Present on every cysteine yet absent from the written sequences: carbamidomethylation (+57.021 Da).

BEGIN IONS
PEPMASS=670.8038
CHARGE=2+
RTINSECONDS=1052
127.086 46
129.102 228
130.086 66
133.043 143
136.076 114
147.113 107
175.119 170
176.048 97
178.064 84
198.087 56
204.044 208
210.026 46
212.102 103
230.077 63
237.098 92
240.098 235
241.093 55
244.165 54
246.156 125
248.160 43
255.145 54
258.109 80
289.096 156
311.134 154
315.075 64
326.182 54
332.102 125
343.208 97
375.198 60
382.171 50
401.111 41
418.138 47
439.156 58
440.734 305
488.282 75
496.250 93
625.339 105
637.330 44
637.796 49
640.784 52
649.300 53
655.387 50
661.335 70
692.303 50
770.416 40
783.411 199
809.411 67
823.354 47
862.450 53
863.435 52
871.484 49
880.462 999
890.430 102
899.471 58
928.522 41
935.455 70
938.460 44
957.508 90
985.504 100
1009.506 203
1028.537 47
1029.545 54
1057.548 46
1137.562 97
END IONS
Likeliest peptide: (+43.01)-CQEPSAHLEAR
Estimated confidence: 99%
Competing matches: none found
Modifications: carbamylation on the N-terminus; Formula: C53H85N19O20S; Theoretical neutral mass: 1339.5939 Da; Matched intensity: 53%; Protein match: Apolipoprotein B receptor (APOBR, Q0VD83); Position in protein: 129-139; Organism: Homo sapiens
Assignments: 133.04 -> immonium C(cam), 175.12 -> y(1), 176.05 -> a(1), 204.04 -> b(1), 240.10 -> int. QE-H2O, 246.16 -> y(2), 258.11 -> int. QE, 315.08 -> b(2)-NH3, 332.10 -> b(2), 375.20 -> y(3), 440.73 -> y(8)^2+, 488.28 -> y(4), 496.25 -> y(9)-H2O^2+, 625.34 -> y(5), 783.41 -> y(7), 862.45 -> y(8)-H2O, 863.44 -> y(8)-NH3, 880.46 -> y(8), 1009.51 -> y(9), 1137.56 -> y(10)

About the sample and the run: Source organism: Homo sapiens. Experimental condition: clinical group: histologically normal; time: adult; material: natural killer cells; extract: basic reversed-phase peptide fractionation; method: basic reversed-phase fractionation, LTQ Orbitrap Elite; fraction: 02. Digestion protease: trypsin. The method of fragmentation was HCD.